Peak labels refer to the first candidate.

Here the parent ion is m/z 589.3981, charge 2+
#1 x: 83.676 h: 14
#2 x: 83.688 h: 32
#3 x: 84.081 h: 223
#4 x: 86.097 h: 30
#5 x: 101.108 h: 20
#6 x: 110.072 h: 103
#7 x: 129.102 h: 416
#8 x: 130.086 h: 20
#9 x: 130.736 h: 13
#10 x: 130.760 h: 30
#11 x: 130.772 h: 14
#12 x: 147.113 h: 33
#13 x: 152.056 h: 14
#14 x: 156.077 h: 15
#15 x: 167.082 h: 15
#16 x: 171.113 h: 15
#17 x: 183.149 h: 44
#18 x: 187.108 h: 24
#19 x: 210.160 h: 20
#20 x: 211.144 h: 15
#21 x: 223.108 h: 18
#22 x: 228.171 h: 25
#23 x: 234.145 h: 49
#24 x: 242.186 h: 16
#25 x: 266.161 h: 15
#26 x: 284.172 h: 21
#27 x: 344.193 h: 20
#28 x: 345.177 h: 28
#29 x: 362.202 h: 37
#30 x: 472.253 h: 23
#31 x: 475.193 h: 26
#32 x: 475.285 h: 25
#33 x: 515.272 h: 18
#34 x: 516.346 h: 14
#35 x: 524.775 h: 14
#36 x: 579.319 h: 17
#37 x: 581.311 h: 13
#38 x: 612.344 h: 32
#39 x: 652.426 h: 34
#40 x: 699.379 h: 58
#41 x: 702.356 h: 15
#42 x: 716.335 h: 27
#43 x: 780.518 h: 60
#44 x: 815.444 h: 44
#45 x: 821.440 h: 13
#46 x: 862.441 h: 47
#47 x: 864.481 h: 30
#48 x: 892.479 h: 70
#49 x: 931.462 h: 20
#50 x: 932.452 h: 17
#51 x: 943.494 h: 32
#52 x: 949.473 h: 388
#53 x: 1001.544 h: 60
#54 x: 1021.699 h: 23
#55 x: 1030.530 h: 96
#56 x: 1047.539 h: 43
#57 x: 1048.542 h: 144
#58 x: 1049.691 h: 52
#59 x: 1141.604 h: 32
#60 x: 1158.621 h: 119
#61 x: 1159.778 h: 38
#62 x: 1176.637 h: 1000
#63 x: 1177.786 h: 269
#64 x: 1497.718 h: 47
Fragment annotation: 147.113 y1, 284.172 y2, 652.426 y5, 780.518 y6, 1021.699 y8, 516.346 b9^2, 130.086 y1-NH3, 266.161 y2-H2O, 129.102 a2, 242.186 a3, 1177.786 parent, 84.081 Imm-K-NH3, 86.097 Imm-L/I, 101.108 Imm-K, 110.072 Imm-H
Rank 1: GVLKKVIRHK - near certain
Chemical formula: C54H100N18O11
Matched intensity: 30%
Backbone bonds with an ion: 5 of 9
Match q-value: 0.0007
Residues the ladder does not order: G1-V2, L3-K4, V6-R8
Probable co-eluting peptide: KVSYSHIQSK (2+, m/z 588.82): 228.171 b2, 234.145 y2, 362.202 y3, 475.285 y4, 612.344 y5, 699.379 y6, 702.356 b6, 815.444 b7, 862.441 y7, 943.494 b8, 949.473 y8, 1030.530 b9, 1048.542 y9

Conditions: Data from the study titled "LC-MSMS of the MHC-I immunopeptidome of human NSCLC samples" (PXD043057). Organism of origin: Homo sapiens. Undigested sample; no protease applied. The instrument used was orbitrap.